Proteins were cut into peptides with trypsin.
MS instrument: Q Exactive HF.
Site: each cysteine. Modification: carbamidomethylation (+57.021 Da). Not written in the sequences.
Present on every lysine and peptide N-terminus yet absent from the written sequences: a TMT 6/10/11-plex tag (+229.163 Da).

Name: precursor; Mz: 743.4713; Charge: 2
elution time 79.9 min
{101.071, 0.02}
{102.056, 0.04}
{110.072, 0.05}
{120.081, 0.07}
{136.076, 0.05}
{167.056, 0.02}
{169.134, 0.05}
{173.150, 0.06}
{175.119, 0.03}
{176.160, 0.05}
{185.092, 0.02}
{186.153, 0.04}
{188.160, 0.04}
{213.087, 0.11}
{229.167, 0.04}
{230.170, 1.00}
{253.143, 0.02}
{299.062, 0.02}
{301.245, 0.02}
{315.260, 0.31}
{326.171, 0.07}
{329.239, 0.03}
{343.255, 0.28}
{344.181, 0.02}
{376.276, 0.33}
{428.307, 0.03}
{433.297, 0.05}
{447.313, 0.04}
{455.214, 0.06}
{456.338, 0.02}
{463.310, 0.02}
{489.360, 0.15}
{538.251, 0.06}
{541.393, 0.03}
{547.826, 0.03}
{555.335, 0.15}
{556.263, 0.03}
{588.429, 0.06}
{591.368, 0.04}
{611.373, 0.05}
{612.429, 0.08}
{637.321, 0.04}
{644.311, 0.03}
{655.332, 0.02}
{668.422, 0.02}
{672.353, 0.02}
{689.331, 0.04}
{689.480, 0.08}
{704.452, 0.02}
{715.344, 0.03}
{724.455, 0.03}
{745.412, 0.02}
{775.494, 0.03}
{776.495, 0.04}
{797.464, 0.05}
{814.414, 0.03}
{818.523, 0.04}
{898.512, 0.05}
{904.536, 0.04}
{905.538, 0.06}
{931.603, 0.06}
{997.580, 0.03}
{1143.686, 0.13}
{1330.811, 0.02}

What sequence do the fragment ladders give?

A precursor at m/z 743.4713 with charge 2+ means a neutral mass of 1484.928 Da.

y series, C-terminal residue first, counted from water plus a proton (19.018):
y1 376.276: +357.258 = K(+229.16)
y2 489.360: +113.084 = L/I
y3 588.429: +99.069 = V
y4 689.480: +101.051 = T
y5 818.523: +129.043 = E
y6 931.603: +113.080 = L/I
y8 1143.686: +212.083 = possibly D + P
Delta mass, final y ion to intact peptide (MH+): 342.25 = L/I with the terminal +229.16

b series (read from the N-terminus; start 1.007, a proton):
b1 343.255: +342.248 = L/I with the terminal +229.16
b3 555.335: +212.080 = possibly D + P
b4 668.422: +113.087 = L/I
b5 797.464: +129.042 = E
b6 898.512: +101.048 = T
b7 997.580: +99.068 = V
Taking water and the last b ion from MH+ leaves 470.34 = possibly K(+229.16) + L/I

Reading, N- to C-terminus: L[212.080]LETVLK (unresolved stretches are given as masses). Leu and Ile weigh the same, so both are written L.

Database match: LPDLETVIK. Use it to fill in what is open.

212.080 Da is PD, whose residues add up to 212.080.
Whole peptide: calculated 1484.922 Da, measured 1484.928.

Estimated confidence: 99%
Peak assignments: {"Imm-E": 102.056, "intact tag": 230.170, "a1": 315.260, "internal-PDL": 326.171, "b1": 343.255, "internal-LET": 344.181, "y1": 376.276, "internal-PDLE": 455.214, "y2": 489.360, "b3": 555.335, "internal-PDLET": 556.263, "y3": 588.429, "internal-PDLETV": 655.332, "b4": 668.422, "y4": 689.480, "b5": 797.464, "y5": 818.523, "b6": 898.512, "y6": 931.603, "b7": 997.580, "y8": 1143.686}